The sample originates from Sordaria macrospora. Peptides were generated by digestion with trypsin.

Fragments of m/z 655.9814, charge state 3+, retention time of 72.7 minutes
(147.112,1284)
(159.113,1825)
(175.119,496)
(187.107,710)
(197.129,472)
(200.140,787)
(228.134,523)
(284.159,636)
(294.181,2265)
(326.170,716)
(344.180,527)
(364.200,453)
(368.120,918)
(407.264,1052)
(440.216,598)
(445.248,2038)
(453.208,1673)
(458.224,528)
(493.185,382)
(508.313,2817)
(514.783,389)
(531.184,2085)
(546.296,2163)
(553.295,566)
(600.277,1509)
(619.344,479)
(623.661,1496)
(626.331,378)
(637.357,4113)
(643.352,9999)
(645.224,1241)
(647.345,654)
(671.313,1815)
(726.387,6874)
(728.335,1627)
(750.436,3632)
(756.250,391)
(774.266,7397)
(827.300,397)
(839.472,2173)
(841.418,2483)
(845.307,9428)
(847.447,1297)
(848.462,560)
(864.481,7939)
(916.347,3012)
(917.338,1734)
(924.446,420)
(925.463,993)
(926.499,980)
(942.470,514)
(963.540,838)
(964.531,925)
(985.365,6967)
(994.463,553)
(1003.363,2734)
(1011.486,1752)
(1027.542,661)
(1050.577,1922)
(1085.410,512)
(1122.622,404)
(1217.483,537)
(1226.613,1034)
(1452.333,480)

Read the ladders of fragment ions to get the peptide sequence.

Precursor record: m/z 655.9814 | charge 3+ | neutral mass 1964.922 Da.

y ladder as read from the C-terminus, with water plus a proton (19.018) as the base:
y1 147.112: +128.094 = K
y2 294.181: +147.069 = F
y3 407.264: +113.083 = L/I
y4 508.313: +101.049 = T
y5 637.357: +129.044 = E
y6 750.436: +113.079 = L/I
y7 864.481: +114.045 = N
y8 963.540: +99.059 = V
y9 1050.577: +87.037 = S
Subtracting the last y ion from MH+: 915.35 = unidentified residues

In the b series, reading runs from the N-terminus and begins at a proton (1.007):
b 368.120: +367.113 = unidentified residues
b 531.184: +163.064 = Y
b 645.224: +114.040 = perhaps N, or G + G
b 774.266: +129.042 = E
b 845.307: +71.041 = A
b 916.347: +71.040 = A
b 1003.363: +87.016 = S

Partial sequence: <gap 367.113>Y<gap 114.040>EAASVNLETLFK. L is written for L/I.

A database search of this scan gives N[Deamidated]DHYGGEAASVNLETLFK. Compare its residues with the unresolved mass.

N[Deamidated]DH accounts for the 367.113 gap (calc. 367.113).
GG accounts for the 114.040 gap (calc. 114.043).
Peptide mass: 1964.912 Da (calculated).

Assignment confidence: 98%
Identified fragments:
y1: 147.112
SV-CO internal: 159.113
SV internal: 187.107
NL-CO internal: 200.140
NL internal: 228.134
y2: 294.181
LET-H2O internal: 326.170
LET internal: 344.180
b3: 368.120
y3: 407.264
NLET internal: 458.224
b10-H2O 2+: 493.185
y4: 508.313
b4: 531.184
y5-H2O: 619.344
y5: 637.357
b6: 645.224
y6: 750.436
b7-H2O: 756.250
b7: 774.266
b8-H2O: 827.300
b8: 845.307
y7-NH3: 847.447
y7: 864.481
b9: 916.347
y8: 963.540
b10-H2O: 985.365
b10: 1003.363
y9: 1050.577
b11-NH3: 1085.410